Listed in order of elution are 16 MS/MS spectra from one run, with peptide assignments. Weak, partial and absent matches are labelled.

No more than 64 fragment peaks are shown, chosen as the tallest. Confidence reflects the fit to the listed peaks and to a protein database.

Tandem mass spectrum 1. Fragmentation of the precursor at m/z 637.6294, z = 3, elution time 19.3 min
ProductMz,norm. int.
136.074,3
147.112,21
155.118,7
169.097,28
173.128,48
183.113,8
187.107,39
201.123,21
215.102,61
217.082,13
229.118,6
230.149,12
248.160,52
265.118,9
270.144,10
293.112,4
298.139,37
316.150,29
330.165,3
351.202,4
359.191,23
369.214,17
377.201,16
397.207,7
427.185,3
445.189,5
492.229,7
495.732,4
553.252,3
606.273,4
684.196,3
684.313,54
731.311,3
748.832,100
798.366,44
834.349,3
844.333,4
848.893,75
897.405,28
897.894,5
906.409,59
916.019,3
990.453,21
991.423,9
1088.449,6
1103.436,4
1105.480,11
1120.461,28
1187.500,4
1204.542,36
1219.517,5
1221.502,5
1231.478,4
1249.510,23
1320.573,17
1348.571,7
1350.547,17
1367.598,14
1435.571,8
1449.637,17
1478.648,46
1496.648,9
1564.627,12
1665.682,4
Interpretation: VDTVEYVDRNNNDETK (99%)
Modified residues: none | Intensity explained: 80% | Bonds covered: 14 of 15 | Neutral mass: 1909.866 Da | Order not fixed by the main ion series: none
Ions assigned:
147.112 → y_1
248.160 → y_2
377.201 → y_3
492.229 → y_4
606.273 → y_5
834.349 → y_7
990.453 → y_8
495.732 → y_8 2+
1105.480 → y_9
553.252 → y_9 2+
1204.542 → y_10
1367.598 → y_11
684.313 → y_11 2+
1496.648 → y_12
748.832 → y_12 2+
798.366 → y_13 2+
848.893 → y_14 2+
906.409 → y_15 2+
215.102 → b_2
316.150 → b_3
230.149 → y_2-H2O
359.191 → y_3-H2O
1088.449 → y_9-NH3
1478.648 → y_12-H2O
897.405 → y_15-H2O 2+
897.894 → y_15-NH3 2+
298.139 → b_3-H2O
397.207 → b_4-H2O
187.107 → a_2
173.128 → int. TV-CO
183.113 → int. TV-H2O
201.123 → int. TV
217.082 → int. DT
229.118 → int. VE
265.118 → int. EY-CO
293.112 → int. EY
330.165 → int. TVE
445.189 → int. DTVE
136.074 → Y immonium

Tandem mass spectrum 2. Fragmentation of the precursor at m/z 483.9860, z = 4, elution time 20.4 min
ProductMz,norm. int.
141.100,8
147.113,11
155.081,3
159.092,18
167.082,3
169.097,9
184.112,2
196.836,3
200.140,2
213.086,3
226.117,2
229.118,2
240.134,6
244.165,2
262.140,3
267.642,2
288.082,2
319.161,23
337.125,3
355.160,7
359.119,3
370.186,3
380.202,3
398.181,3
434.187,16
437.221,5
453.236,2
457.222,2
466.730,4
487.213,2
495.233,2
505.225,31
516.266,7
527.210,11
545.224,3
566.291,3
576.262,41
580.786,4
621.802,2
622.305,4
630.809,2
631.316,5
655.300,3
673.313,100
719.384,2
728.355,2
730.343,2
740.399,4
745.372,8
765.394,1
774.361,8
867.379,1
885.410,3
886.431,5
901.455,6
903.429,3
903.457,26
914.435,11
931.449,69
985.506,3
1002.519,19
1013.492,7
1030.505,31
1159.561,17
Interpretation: KNHGPPGGWVETPAADGDK (99%)
Modified residues: none | Intensity explained: 77% | Bonds covered: 13 of 18 | Neutral mass: 1931.915 Da | Order not fixed by the main ion series: K1-H3, P6-G8, V10-E11
Ions assigned:
147.113 → y_1
262.140 → y_2
319.161 → y_3
434.187 → y_4
505.225 → y_5
576.262 → y_6
673.313 → y_7
774.361 → y_8
380.202 → b_3
437.221 → b_4
267.642 → b_5 2+
745.372 → b_8
931.449 → b_9
1159.561 → b_11
630.809 → b_12 2+
487.213 → y_5-H2O
655.300 → y_7-H2O
226.117 → b_2-NH3
516.266 → b_5-H2O
457.222 → b_9-H2O 2+
1013.492 → b_10-NH3
621.802 → b_12-H2O 2+
903.457 → a_9
141.100 → int. PA-CO
155.081 → int. GP
169.097 → int. PA
229.118 → int. VE
240.134 → int. PAA
288.082 → int. DGD
355.160 → int. PAAD
359.119 → int. ADGD
398.181 → int. PGGW
495.233 → int. PPGGW
527.210 → int. PAADGD
159.092 → W immonium

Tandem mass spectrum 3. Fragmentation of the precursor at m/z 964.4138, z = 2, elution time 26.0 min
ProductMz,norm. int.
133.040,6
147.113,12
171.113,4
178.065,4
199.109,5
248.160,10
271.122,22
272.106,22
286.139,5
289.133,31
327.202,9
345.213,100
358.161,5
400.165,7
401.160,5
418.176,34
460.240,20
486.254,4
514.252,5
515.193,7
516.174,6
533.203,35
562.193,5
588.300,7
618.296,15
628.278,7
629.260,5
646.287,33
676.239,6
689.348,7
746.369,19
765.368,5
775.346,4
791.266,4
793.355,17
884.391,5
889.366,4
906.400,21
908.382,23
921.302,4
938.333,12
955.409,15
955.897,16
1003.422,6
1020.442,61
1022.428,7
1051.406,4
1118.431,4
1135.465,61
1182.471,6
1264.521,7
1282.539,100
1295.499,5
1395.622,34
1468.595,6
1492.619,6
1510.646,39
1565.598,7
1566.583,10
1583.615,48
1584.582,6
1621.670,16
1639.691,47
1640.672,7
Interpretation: C[Carbamidomethyl]KEDIFDNC[Carbamidomethyl]GTQDPTK (99%)
Modified residues: carbamidomethylation on C1 and carbamidomethylation on C9 | Intensity explained: 91% | Bonds covered: 15 of 15 | Neutral mass: 1926.813 Da | Order not fixed by the main ion series: none
Ions assigned:
147.113 → y_1
248.160 → y_2
345.213 → y_3
460.240 → y_4
588.300 → y_5
689.348 → y_6
746.369 → y_7
906.400 → y_8
1020.442 → y_9
1135.465 → y_10
1282.539 → y_11
1395.622 → y_12
1510.646 → y_13
1639.691 → y_14
884.391 → y_15 2+
289.133 → b_2
418.176 → b_3
533.203 → b_4
646.287 → b_5
793.355 → b_6
908.382 → b_7
1022.428 → b_8
1468.595 → b_12
1583.615 → b_13
327.202 → y_3-H2O
889.366 → y_8-NH3
1003.422 → y_9-NH3
1264.521 → y_11-H2O
1621.670 → y_14-H2O
271.122 → b_2-H2O
272.106 → b_2-NH3
400.165 → b_3-H2O
515.193 → b_4-H2O
516.174 → b_4-NH3
628.278 → b_5-H2O
629.260 → b_5-NH3
775.346 → b_6-H2O
1565.598 → b_13-H2O
1566.583 → b_13-NH3
618.296 → a_5
955.409 → precursor-H2O 2+
955.897 → precursor-NH3 2+
171.113 → int. PT-CO
199.109 → int. PT
358.161 → int. EDI
486.254 → int. KEDI

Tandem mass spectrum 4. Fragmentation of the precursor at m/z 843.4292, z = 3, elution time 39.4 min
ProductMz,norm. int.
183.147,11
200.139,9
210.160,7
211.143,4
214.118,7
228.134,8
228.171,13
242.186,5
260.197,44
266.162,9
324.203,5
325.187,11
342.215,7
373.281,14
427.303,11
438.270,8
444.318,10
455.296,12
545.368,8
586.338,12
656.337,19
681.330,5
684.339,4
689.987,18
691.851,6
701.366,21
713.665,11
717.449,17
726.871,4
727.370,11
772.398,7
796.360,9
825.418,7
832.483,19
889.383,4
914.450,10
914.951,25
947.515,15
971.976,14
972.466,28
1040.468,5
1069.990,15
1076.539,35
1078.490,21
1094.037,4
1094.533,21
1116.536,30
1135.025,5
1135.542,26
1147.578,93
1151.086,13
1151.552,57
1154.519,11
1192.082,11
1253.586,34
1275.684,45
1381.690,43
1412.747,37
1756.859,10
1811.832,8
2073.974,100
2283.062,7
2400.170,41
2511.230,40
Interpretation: KVNLMDASGAEHKAEDDTATAILK (99%)
Modified residues: none | Intensity explained: 72% | Bonds covered: 18 of 23 | Neutral mass: 2527.266 Da | Order not fixed by the main ion series: S8-E11, T18-A19, L23-K24
Ions assigned:
260.197 → y_2
373.281 → y_3
444.318 → y_4
545.368 → y_5
717.449 → y_7
832.483 → y_8
947.515 → y_9
1076.539 → y_10
1147.578 → y_11
1275.684 → y_12
1412.747 → y_13
1756.859 → y_17
914.450 → y_18 2+
971.976 → y_19 2+
2073.974 → y_20
1094.037 → y_21 2+
2400.170 → y_23
228.171 → b_2
342.215 → b_3
455.296 → b_4
586.338 → b_5
701.366 → b_6
772.398 → b_7
1116.536 → b_11
1253.586 → b_12
1381.690 → b_13
726.871 → b_14 2+
1811.832 → b_17
1078.490 → b_21 2+
1135.025 → b_22 2+
242.186 → y_2-H2O
2283.062 → y_22-H2O
1192.082 → y_23-NH3 2+
210.160 → b_2-H2O
211.143 → b_2-NH3
324.203 → b_3-H2O
325.187 → b_3-NH3
438.270 → b_4-NH3
684.339 → b_6-NH3
1069.990 → b_21-NH3 2+
427.303 → a_4
200.139 → int. KA
214.118 → int. VN
228.134 → int. NL
266.162 → int. HK

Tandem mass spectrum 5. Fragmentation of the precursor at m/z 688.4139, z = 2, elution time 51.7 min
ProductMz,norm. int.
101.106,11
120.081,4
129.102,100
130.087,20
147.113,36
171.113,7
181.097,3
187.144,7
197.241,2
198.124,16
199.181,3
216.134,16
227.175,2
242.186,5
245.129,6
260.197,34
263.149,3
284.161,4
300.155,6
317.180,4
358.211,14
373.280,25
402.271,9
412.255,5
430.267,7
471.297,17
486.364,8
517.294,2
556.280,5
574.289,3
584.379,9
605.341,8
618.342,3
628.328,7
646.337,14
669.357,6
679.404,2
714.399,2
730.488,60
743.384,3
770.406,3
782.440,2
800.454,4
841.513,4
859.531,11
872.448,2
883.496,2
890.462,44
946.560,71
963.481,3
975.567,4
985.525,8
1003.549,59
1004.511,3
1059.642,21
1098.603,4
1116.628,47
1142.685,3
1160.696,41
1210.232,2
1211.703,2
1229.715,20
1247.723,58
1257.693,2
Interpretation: KSTISEPFILIK (99%)
Modified residues: none | Intensity explained: 92% | Bonds covered: 11 of 11 | Neutral mass: 1374.813 Da | Order not fixed by the main ion series: none
Ions assigned:
147.113 → y_1
260.197 → y_2
373.280 → y_3
486.364 → y_4
730.488 → y_6
859.531 → y_7
946.560 → y_8
1059.642 → y_9
1160.696 → y_10
1247.723 → y_11
216.134 → b_2
317.180 → b_3
430.267 → b_4
517.294 → b_5
646.337 → b_6
743.384 → b_7
890.462 → b_8
1003.549 → b_9
1116.628 → b_10
1229.715 → b_11
129.102 → y_1-H2O
130.087 → y_1-NH3
242.186 → y_2-H2O
841.513 → y_7-H2O
1142.685 → y_10-H2O
198.124 → b_2-H2O
300.155 → b_3-NH3
412.255 → b_4-H2O
628.328 → b_6-H2O
872.448 → b_8-H2O
985.525 → b_9-H2O
1098.603 → b_10-H2O
1211.703 → b_11-H2O
101.106 → a_1
402.271 → a_4
618.342 → a_6
679.404 → precursor-H2O 2+
199.181 → int. IL-CO
227.175 → int. IL
245.129 → int. PF
358.211 → int. PFI
471.297 → int. PFIL
584.379 → int. PFILI
120.081 → F immonium

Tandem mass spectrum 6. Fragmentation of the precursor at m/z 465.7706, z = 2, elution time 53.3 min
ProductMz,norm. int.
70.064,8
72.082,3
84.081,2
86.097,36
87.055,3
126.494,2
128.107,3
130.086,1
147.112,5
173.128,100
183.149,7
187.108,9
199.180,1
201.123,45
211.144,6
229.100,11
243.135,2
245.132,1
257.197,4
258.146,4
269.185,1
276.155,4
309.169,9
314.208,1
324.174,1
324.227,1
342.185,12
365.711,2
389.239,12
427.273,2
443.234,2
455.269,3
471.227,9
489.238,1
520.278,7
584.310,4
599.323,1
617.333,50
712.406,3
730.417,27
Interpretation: SILPMLEK (99%)
Modified residues: none | Intensity explained: 91% | Bonds covered: 6 of 7 | Neutral mass: 929.527 Da | Order not fixed by the main ion series: S1-I2
Ions assigned:
147.112 → y_1
276.155 → y_2
389.239 → y_3
520.278 → y_4
617.333 → y_5
309.169 → y_5 2+
730.417 → y_6
365.711 → y_6 2+
201.123 → b_2
314.208 → b_3
130.086 → y_1-NH3
258.146 → y_2-H2O
599.323 → y_5-H2O
712.406 → y_6-H2O
173.128 → a_2
183.149 → int. LP-CO
211.144 → int. LP
229.100 → int. PM
243.135 → int. LE
245.132 → int. ML
324.227 → int. ILP
342.185 → int. LPM
455.269 → int. ILPM
471.227 → int. PMLE
70.064 → P immonium
84.081 → K-NH3 immonium
86.097 → L/I immonium

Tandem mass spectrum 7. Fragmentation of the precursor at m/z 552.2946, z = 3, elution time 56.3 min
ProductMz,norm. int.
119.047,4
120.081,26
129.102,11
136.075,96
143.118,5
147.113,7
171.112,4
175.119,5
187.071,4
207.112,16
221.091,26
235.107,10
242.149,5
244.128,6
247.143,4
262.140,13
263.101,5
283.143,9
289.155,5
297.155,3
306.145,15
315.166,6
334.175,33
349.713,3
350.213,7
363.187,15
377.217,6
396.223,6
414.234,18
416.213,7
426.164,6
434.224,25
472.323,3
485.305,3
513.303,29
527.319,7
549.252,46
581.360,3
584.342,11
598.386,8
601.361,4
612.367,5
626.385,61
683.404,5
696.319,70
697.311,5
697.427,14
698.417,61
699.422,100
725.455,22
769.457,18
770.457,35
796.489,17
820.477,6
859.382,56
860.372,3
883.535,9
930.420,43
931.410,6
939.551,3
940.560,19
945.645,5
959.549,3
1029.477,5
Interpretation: ADKVVIVAYFDATDK (99%)
Modified residues: none | Intensity explained: 58% | Bonds covered: 13 of 14 | Neutral mass: 1653.862 Da | Order not fixed by the main ion series: A1-D2
Ions assigned:
147.113 → y_1
262.140 → y_2
363.187 → y_3
434.224 → y_4
549.252 → y_5
696.319 → y_6
859.382 → y_7
930.420 → y_8
187.071 → b_2
315.166 → b_3
414.234 → b_4
513.303 → b_5
626.385 → b_6
725.455 → b_7
796.489 → b_8
959.549 → b_9
129.102 → y_1-H2O
244.128 → y_2-H2O
416.213 → y_4-H2O
297.155 → b_3-H2O
396.223 → b_4-H2O
485.305 → a_5
143.118 → int. VA-CO
171.112 → int. VA
207.112 → int. AY-CO
235.107 → int. AY
263.101 → int. FD
426.164 → int. YFD
120.081 → F immonium
136.075 → Y immonium
Apparently also in the isolation window: YGLAPELLAR, 2+, precursor 551.82. Ions: y_1 175.119, b_2 221.091, b_3 334.175, y_4 472.323, y_5 601.361, y_6 698.417, y_7 769.457

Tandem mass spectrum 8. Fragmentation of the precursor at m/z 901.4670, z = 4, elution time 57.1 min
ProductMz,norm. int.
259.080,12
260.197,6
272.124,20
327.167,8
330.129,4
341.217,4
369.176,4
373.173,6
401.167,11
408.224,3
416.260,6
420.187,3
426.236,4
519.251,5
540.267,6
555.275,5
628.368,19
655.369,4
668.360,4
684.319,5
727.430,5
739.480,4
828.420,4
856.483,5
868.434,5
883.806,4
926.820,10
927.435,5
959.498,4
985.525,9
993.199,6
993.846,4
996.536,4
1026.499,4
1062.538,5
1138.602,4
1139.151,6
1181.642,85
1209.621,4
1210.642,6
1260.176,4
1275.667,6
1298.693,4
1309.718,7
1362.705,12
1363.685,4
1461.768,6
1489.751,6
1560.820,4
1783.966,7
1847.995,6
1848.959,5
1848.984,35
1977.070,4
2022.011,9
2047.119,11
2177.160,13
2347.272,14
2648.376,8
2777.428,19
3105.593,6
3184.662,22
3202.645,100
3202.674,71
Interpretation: AAEEPQTVEETAAVEAKPVDEVKPVEEVPAAELK (99%)
Modified residues: none | Intensity explained: 61% | Bonds covered: 20 of 33 | Neutral mass: 3601.839 Da | Order not fixed by the main ion series: A1-E3, T11-A12, E15-A16, P18-V22, P24-V25, P29-E32, L33-K34
Ions assigned:
260.197 → y_2
628.368 → y_6
727.430 → y_7
856.483 → y_8
985.525 → y_9
1181.642 → y_11
1309.718 → y_12
655.369 → y_12 2+
1848.984 → y_17
1977.070 → y_18
2177.160 → y_20
1138.602 → y_21 2+
2347.272 → y_22
1260.176 → y_24 2+
2648.376 → y_25
2777.428 → y_26
959.498 → y_27 3+
993.199 → y_28 3+
3105.593 → y_29
3202.674 → y_30
272.124 → b_3
401.167 → b_4
3184.662 → y_30-H2O
373.173 → a_4
327.167 → int. PQT
330.129 → int. AEE
369.176 → int. PAAE
426.236 → int. PQTV
540.267 → int. PVDEV
555.275 → int. PQTVE
668.360 → int. PVDEVK
684.319 → int. PQTVEE

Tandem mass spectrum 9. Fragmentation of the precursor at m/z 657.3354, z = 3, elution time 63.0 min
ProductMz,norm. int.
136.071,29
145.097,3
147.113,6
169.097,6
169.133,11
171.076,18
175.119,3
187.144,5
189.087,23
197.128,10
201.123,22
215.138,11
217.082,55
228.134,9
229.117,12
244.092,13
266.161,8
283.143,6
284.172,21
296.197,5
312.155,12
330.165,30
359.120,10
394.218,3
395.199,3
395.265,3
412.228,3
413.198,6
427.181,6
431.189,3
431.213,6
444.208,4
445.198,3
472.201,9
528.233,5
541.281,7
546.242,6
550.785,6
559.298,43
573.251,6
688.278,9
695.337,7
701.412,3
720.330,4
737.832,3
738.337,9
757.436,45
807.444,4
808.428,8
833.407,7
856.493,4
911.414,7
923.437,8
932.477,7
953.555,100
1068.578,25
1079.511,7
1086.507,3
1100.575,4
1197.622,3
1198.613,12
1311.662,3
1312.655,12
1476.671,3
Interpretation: TDITDLNEDPVVVFQHK (99%)
Modified residues: none | Intensity explained: 72% | Bonds covered: 14 of 16 | Neutral mass: 1968.984 Da | Order not fixed by the main ion series: T1-D2
Ions assigned:
147.113 → y_1
284.172 → y_2
412.228 → y_3
559.298 → y_4
757.436 → y_6
856.493 → y_7
953.555 → y_8
1068.578 → y_9
1197.622 → y_10
1311.662 → y_11
217.082 → b_2
330.165 → b_3
431.213 → b_4
546.242 → b_5
266.161 → y_2-H2O
394.218 → y_3-H2O
395.199 → y_3-NH3
312.155 → b_3-H2O
413.198 → b_4-H2O
528.233 → b_5-H2O
189.087 → a_2
169.133 → int. PV-CO
187.144 → int. IT-CO
197.128 → int. PV
201.123 → int. DI-CO
215.138 → int. IT
228.134 → int. LN
229.117 → int. DI
244.092 → int. NE
296.197 → int. PVV
359.120 → int. NED
395.265 → int. PVVV
444.208 → int. TDLN
472.201 → int. DLNE

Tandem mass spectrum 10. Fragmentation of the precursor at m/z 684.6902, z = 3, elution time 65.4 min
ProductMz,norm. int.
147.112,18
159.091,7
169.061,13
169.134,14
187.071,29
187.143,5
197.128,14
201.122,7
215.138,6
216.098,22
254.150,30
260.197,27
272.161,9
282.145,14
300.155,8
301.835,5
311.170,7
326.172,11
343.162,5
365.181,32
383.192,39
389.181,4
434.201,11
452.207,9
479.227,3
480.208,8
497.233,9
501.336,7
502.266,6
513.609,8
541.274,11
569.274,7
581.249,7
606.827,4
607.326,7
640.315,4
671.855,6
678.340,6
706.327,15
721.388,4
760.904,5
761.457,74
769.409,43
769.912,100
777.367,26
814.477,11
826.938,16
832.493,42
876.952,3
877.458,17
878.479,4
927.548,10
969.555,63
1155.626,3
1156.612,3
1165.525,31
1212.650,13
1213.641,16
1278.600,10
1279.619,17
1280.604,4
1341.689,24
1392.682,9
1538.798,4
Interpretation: EGITNPVEGWHAPYGAILK (99%)
Modified residues: none | Intensity explained: 56% | Bonds covered: 13 of 18 | Neutral mass: 2051.049 Da | Order not fixed by the main ion series: E1-G2, T4-N5, P6-V7, P13-Y14, G15-A16
Ions assigned:
147.112 → y_1
260.197 → y_2
187.143 → y_3 2+
501.336 → y_5
761.457 → y_7
832.493 → y_8
969.555 → y_9
1155.626 → y_10
1212.650 → y_11
606.827 → y_11 2+
1341.689 → y_12
769.409 → y_14 2+
876.952 → y_16 2+
187.071 → b_2
300.155 → b_3
760.904 → y_14-NH3 2+
169.061 → b_2-H2O
282.145 → b_3-H2O
383.192 → b_4-H2O
497.233 → b_5-H2O
272.161 → a_3
169.134 → int. PV-CO
197.128 → int. PV
215.138 → int. IT
216.098 → int. TN
311.170 → int. NPV
326.172 → int. PVE
389.181 → int. APYG
502.266 → int. PYGAI
569.274 → int. PVEGW
706.327 → int. PVEGWH
159.091 → W immonium

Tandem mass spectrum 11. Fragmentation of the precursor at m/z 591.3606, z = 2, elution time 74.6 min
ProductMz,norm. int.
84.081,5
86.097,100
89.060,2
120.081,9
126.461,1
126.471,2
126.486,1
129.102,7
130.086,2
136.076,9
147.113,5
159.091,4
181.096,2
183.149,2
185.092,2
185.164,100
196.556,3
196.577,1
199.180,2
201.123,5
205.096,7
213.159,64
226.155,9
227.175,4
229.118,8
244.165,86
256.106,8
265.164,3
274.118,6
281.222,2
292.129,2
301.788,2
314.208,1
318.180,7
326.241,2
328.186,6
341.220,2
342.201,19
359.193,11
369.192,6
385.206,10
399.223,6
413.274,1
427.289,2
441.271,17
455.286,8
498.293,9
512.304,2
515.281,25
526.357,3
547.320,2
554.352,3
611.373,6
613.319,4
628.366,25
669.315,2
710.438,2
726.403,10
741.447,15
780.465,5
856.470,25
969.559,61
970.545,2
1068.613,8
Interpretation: IVLDILGVDPK (99%)
Modified residues: none | Intensity explained: 82% | Bonds covered: 8 of 10 | Neutral mass: 1180.707 Da | Order not fixed by the main ion series: I1-V2, G7-V8
Ions assigned:
147.113 → y_1
244.165 → y_2
359.193 → y_3
515.281 → y_5
628.366 → y_6
741.447 → y_7
856.470 → y_8
969.559 → y_9
213.159 → b_2
326.241 → b_3
441.271 → b_4
554.352 → b_5
129.102 → y_1-H2O
130.086 → y_1-NH3
226.155 → y_2-H2O
185.164 → a_2
413.274 → a_4
526.357 → a_5
199.180 → int. IL-CO
201.123 → int. LD-CO
227.175 → int. IL
229.118 → int. LD
328.186 → int. VLD
342.201 → int. LDI
385.206 → int. LGVD
399.223 → int. DILG
455.286 → int. LDIL
84.081 → K-NH3 immonium
86.097 → L/I immonium

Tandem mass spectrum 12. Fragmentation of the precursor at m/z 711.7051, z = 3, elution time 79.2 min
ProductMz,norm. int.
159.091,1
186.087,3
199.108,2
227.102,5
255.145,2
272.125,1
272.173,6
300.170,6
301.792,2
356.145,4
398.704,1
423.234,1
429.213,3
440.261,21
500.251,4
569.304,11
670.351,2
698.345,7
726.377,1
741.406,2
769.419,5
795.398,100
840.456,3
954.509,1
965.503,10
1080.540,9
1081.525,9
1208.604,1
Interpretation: LWEALGVANVDGLPEEPAPR (99%)
Modified residues: none | Intensity explained: 93% | Bonds covered: 14 of 19 | Neutral mass: 2132.093 Da | Order not fixed by the main ion series: L1-W2, L5-G6, G12-L13, P17-A18, P19-R20
Ions assigned:
272.173 → y_2
440.261 → y_4
569.304 → y_5
698.345 → y_6
795.398 → y_7
965.503 → y_9
1080.540 → y_10
300.170 → b_2
429.213 → b_3
500.251 → b_4
670.351 → b_6
769.419 → b_7
840.456 → b_8
954.509 → b_9
255.145 → y_2-NH3
423.234 → y_4-NH3
1208.604 → b_12-NH3
186.087 → int. AN
199.108 → int. PE-CO
227.102 → int. PE
272.125 → int. VDG
356.145 → int. PEE
159.091 → W immonium

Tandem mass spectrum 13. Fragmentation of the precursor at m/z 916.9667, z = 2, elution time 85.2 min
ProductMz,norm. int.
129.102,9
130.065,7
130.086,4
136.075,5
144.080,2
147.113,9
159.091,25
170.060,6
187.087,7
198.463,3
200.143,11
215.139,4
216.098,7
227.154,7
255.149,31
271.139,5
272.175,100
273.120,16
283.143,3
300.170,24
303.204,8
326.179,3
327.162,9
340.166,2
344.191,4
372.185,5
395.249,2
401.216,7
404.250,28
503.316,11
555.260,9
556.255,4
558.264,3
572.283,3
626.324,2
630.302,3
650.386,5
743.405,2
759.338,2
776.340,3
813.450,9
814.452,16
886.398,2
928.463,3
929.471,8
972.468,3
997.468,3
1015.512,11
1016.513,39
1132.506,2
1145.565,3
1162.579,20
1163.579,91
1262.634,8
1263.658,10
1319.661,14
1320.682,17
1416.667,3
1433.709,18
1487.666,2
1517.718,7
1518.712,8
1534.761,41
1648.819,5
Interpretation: WITNGVFSDYFVTGVK (99%)
Modified residues: none | Intensity explained: 42% | Bonds covered: 11 of 15 | Neutral mass: 1831.919 Da | Order not fixed by the main ion series: W1-I2, N4-G5, S8-D9, G14-V15
Ions assigned:
147.113 → y_1
303.204 → y_3
404.250 → y_4
503.316 → y_5
650.386 → y_6
813.450 → y_7
1015.512 → y_9
1162.579 → y_10
300.170 → b_2
401.216 → b_3
572.283 → b_5
129.102 → y_1-H2O
130.086 → y_1-NH3
555.260 → b_5-NH3
272.175 → a_2
271.139 → int. NGV
273.120 → int. TNG
372.185 → int. TNGV
136.075 → Y immonium
159.091 → W immonium

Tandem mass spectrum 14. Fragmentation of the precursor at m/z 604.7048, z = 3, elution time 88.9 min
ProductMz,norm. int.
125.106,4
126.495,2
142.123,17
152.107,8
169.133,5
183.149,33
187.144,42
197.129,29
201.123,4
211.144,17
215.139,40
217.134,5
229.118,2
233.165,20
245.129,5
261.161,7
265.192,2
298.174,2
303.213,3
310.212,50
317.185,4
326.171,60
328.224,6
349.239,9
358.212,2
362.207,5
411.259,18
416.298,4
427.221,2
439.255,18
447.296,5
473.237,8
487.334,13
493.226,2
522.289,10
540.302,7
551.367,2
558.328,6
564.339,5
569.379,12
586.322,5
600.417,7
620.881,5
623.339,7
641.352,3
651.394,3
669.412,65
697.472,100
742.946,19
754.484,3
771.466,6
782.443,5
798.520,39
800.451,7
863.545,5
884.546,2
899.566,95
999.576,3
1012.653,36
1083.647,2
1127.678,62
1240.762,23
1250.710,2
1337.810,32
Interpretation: LTLFPLDITTPLALRK (99%)
Modified residues: none | Intensity explained: 87% | Bonds covered: 13 of 15 | Neutral mass: 1811.093 Da | Order not fixed by the main ion series: L1-T2, R15-K16
Ions assigned:
303.213 → y_2
416.298 → y_3
487.334 → y_4
600.417 → y_5
697.472 → y_6
349.239 → y_6 2+
798.520 → y_7
899.566 → y_8
1012.653 → y_9
1127.678 → y_10
564.339 → y_10 2+
1240.762 → y_11
620.881 → y_11 2+
1337.810 → y_12
669.412 → y_12 2+
742.946 → y_13 2+
215.139 → b_2
328.224 → b_3
800.451 → b_7
197.129 → b_2-H2O
310.212 → b_3-H2O
782.443 → b_7-H2O
187.144 → a_2
183.149 → int. PL-CO
201.123 → int. LD-CO
211.144 → int. PL
217.134 → int. FP-CO
229.118 → int. LD
233.165 → int. LF-CO
245.129 → int. FP
261.161 → int. LF
326.171 → int. PLD
358.212 → int. LFP
362.207 → int. TLF
439.255 → int. PLDI
473.237 → int. FPLD
540.302 → int. PLDIT
551.367 → int. PLALR
641.352 → int. PLDITT

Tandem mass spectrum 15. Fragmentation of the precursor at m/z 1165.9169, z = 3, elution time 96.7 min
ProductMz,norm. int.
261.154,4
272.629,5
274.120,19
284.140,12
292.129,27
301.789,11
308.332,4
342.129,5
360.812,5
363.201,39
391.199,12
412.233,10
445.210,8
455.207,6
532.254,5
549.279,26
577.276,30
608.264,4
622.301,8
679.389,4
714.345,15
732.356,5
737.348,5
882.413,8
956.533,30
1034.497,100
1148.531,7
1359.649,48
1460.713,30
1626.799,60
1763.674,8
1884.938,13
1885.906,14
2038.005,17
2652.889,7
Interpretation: FSGVWPEDLINAEPWKPVAPLDPVTDTESSAK (60%)
Neutral mass: 3494.729 Da
Ions assigned:
622.301 → y_6
1034.497 → y_10
1359.649 → y_13
1626.799 → y_16
292.129 → b_3
391.199 → b_4
577.276 → b_5
274.120 → b_3-H2O
363.201 → a_4
549.279 → a_5
284.140 → int. WP
342.129 → int. PED
412.233 → int. PWK
679.389 → int. PWKPVA

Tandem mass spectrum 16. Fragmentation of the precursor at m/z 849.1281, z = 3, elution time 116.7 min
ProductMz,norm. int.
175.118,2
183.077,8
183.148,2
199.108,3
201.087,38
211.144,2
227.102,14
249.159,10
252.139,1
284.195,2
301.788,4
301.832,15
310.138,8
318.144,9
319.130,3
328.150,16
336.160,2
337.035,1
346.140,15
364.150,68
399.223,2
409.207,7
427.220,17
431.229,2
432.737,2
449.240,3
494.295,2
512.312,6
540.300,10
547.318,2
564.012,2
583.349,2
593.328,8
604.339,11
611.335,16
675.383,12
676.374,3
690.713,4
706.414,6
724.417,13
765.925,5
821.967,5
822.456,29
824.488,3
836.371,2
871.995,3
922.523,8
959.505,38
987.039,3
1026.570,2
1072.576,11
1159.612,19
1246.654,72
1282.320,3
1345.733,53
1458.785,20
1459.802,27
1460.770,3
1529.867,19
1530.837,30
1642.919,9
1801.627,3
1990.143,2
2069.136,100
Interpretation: EAYIPETVLALVSSLHFAGATLSR (99%)
Modified residues: none | Intensity explained: 76% | Bonds covered: 16 of 23 | Neutral mass: 2544.362 Da | Order not fixed by the main ion series: E1-A2, P5-V8, A20-S23
Ions assigned:
175.118 → y_1
547.318 → y_5
604.339 → y_6
675.383 → y_7
822.456 → y_8
959.505 → y_9
1072.576 → y_10
1159.612 → y_11
1246.654 → y_12
1345.733 → y_13
1458.785 → y_14
1529.867 → y_15
1642.919 → y_16
821.967 → y_16 2+
2069.136 → y_20
201.087 → b_2
364.150 → b_3
1026.570 → y_20-NH3 2+
183.077 → b_2-H2O
346.140 → b_3-H2O
336.160 → a_3
183.148 → int. IP-CO
199.108 → int. PE-CO
211.144 → int. IP
227.102 → int. PE
284.195 → int. VLA
310.138 → int. PET-H2O
328.150 → int. PET
427.220 → int. PETV
540.300 → int. PETVL
611.335 → int. PETVLA

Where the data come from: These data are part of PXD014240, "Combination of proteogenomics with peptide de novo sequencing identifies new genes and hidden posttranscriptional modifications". Sample from Sordaria macrospora. Conditions of this sample: strain: R19027 (wild type); genotype: wild type; genome: PRJNA391581; material: mycelium; time: 7 days; medium: BMM liquid medium; method: trypsin digestion, pH 8. Proteins were proteolysed with trypsin.